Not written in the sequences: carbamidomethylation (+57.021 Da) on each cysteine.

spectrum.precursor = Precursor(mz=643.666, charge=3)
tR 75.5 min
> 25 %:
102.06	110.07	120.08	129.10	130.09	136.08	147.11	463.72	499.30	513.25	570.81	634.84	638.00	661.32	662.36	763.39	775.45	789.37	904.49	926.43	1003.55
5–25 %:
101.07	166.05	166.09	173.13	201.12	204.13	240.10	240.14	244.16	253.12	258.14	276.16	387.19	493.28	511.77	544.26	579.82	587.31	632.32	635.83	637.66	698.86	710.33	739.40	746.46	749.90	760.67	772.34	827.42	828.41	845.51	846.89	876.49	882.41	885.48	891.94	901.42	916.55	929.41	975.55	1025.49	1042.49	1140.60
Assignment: RGLTAYLEVHQQEQEK
Reliability: near certain, 99%
Calculated mass: 1927.9752 Da
Intensity explained: 73%
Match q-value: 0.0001
Protein: Rho family-interacting cell polarization regulator 1 (RIPOR1, Q6ZS17)
Position in protein: 87-102
Organism: Homo sapiens
Stretches of unproven order: R1-A5
Identified fragments:
m/z 101.07: Q immonium
m/z 102.06: E immonium
m/z 110.07: H immonium
m/z 129.10: y1-H2O
m/z 130.09: y1-NH3
m/z 136.08: Y immonium
m/z 147.11: y1
m/z 258.14: y2-H2O
m/z 276.16: y2
m/z 387.19: y3-NH3
m/z 463.72: y7^2
m/z 493.28: b9-H2O^2
m/z 499.30: b5
m/z 513.25: y8^2
m/z 570.81: b10^2
m/z 634.84: b11^2
m/z 637.66: precursor-H2O^3
m/z 638.00: precursor-NH3^3
m/z 661.32: y5
m/z 662.36: b6
m/z 698.86: b12^2
m/z 763.39: b13^2
m/z 772.34: y6-NH3
m/z 775.45: b7
m/z 789.37: y6
m/z 827.42: b14^2
m/z 891.94: b15^2
m/z 904.49: b8
m/z 926.43: y7
m/z 1003.55: b9
m/z 1025.49: y8
m/z 1140.60: b10

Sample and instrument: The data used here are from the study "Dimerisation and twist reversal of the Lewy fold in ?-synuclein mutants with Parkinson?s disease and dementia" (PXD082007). The sample was sourced from Homo sapiens. Conditions of this sample: material: brain; extract: sarkosyl-insoluble fraction; method: label-free LC-MS/MS, Q Exactive Plus. Cleaved with trypsin. Fragmentation used: HCD.